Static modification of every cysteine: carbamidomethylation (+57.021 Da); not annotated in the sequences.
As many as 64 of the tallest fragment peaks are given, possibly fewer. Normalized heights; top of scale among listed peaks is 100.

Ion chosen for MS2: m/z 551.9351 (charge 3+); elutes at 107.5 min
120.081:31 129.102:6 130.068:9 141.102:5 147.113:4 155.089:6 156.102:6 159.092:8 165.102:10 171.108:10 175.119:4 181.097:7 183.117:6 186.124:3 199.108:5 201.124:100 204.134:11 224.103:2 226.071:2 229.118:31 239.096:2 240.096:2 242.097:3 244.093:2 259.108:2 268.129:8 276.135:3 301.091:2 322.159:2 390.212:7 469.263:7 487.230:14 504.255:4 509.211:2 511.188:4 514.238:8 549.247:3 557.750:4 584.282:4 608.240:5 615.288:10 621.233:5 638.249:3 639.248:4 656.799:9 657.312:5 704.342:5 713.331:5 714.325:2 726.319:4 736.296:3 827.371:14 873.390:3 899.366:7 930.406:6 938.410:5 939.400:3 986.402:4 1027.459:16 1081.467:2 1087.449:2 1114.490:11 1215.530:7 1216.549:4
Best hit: DIIPTSPGFAENWGK + a sodium ion in place of a proton (+21.982 Da) (site open) (90%)
Observed mass: 1652.783 Da
Interpreted peaks:
* 120.081 = imm F
* 129.102 = y1-H2O
* 147.113 = y1
* 159.092 = imm W
* 181.097 = internal PT-H2O
* 186.124 = y2-H2O
* 199.108 = internal PT
* 201.124 = a2
* 204.134 = y2
* 229.118 = b2
* 276.135 = internal GFA
* 390.212 = y3
* 487.230 = y4-NH3
* 504.255 = y4
* 514.238 = y9 2+
* 557.750 = y10 2+
* 638.249 = y5-NH3
* 656.799 = y12 2+
* 704.342 = y13-H2O 2+
* 713.331 = y13 2+
* 726.319 = y6
* 873.390 = y7
* 930.406 = y8
* 1027.459 = y9
* 1114.490 = y10
* 1215.530 = y11

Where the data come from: Biological source: Cercospora armoraciae. Sample conditions: material: hyphal exudate droplets; medium: potato dextrose agar; time: 20 days growth. The proteins were cleaved with trypsin. The peptides were measured on Orbitrap Fusion Lumos.